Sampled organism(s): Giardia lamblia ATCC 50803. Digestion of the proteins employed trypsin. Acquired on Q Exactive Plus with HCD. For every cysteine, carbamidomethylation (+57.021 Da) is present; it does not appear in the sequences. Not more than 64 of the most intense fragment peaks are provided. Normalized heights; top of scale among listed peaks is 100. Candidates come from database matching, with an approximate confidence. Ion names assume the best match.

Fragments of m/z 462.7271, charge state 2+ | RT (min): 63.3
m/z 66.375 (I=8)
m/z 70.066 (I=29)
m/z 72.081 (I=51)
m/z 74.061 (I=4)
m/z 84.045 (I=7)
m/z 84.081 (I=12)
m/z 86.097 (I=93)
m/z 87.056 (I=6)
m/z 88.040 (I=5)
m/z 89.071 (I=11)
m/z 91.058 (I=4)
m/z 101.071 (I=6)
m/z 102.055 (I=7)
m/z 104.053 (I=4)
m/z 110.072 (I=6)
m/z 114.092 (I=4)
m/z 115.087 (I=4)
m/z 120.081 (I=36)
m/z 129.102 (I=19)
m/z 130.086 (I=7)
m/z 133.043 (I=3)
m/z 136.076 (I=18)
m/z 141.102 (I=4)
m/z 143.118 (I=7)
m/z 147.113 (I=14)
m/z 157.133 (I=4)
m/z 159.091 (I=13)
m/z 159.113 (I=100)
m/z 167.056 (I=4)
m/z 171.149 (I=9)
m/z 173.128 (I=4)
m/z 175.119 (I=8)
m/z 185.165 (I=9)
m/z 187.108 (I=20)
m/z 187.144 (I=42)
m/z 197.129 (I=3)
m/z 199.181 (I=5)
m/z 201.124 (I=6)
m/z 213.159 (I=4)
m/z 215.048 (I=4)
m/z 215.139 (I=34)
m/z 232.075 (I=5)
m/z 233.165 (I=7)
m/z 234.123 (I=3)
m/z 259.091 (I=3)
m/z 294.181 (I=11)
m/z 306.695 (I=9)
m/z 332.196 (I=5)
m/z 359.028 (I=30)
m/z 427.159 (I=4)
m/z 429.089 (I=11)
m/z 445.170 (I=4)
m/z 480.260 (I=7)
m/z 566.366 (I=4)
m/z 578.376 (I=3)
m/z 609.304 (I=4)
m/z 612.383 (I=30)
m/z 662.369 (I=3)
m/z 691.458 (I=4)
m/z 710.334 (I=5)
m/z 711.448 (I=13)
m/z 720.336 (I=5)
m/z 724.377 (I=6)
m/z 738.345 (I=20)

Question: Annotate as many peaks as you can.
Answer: 72.081 imm(V) | 84.045 imm(E-H2O) | 84.081 imm(K-NH3) | 102.055 imm(E) | 120.081 imm(F) | 129.102 y1-H2O | 130.086 y1-NH3 | 147.113 y1 | 159.091 imm(W) | 159.113 a2 | 187.108 b2 | 294.181 y2 | 427.159 internal EEW-H2O | 445.170 internal EEW | 480.260 y3 | 609.304 y4 | 720.336 y5-H2O | 738.345 y5

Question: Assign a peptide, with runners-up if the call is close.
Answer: SVEEWFK
How sure: confident, 99%

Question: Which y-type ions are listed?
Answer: y1, y2, y3, y4 and y5.

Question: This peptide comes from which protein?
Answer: Ankyrin repeat protein 1 (GL50803_0014872, A8B7P9, Giardia intestinalis), residues 5 to 11.

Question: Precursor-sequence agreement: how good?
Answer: Theoretical m/z 462.7267; mass error +0.8 ppm.